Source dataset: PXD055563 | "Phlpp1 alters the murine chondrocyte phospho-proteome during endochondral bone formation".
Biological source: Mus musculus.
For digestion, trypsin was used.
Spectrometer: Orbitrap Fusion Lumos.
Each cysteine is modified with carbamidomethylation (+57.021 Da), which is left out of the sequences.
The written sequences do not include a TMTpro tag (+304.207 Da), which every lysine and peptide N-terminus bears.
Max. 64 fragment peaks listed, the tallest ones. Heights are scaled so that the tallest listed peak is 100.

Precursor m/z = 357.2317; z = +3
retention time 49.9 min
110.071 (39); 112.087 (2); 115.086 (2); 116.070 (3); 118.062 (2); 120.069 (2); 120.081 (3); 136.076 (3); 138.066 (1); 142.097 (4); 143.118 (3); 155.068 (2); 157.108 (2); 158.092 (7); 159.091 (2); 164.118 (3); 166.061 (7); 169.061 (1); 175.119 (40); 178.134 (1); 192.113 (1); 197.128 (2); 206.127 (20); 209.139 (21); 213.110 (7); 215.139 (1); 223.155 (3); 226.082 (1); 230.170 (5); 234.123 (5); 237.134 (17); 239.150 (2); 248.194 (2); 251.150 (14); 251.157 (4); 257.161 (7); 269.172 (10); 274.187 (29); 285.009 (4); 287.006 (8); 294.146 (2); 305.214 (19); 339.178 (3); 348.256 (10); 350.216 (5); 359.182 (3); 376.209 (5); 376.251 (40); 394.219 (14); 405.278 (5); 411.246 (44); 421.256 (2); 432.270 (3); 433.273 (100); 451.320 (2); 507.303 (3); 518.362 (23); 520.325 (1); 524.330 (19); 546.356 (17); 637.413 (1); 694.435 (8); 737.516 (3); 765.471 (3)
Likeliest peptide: ALVAHVR
Assignment confidence: 0.80
Also possible: something unlisted (prob. 0.20)
Measured neutral mass: 1068.673 Da
Matched peaks: immonium H at 110.071, immonium R-NH3 at 112.087, y1-H2O+ at 157.108, y1-NH3+ at 158.092, y1+ at 175.119, y3++ at 206.127, int(HV-CO) at 209.139, int(HV) at 237.134, y2-NH3+ at 257.161, y2+ at 274.187, tag ion at 305.214, a1+ at 348.256, b1+ at 376.251, y3-NH3+ at 394.219, y3+ at 411.246, int(LVAH) at 421.256, y6+ at 694.435